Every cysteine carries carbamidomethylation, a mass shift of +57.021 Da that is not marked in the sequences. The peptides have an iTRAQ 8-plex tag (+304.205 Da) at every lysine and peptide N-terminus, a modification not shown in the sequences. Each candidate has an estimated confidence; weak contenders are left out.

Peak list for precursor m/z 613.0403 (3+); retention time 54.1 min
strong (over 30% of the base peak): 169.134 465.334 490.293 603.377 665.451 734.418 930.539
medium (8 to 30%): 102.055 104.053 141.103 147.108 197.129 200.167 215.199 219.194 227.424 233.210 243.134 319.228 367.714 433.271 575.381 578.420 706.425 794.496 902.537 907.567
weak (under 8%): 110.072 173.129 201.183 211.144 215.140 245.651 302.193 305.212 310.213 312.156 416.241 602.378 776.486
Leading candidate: unassigned

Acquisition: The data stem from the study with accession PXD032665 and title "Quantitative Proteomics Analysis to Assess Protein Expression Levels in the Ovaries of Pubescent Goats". Sample species: Capra hircus. Experimental condition: strain: Anhui white goat; material: ovary; itraq mix: prepubertal and pubertal ovaries. The proteins were cleaved with trypsin. The spectra were recorded on Q Exactive HF.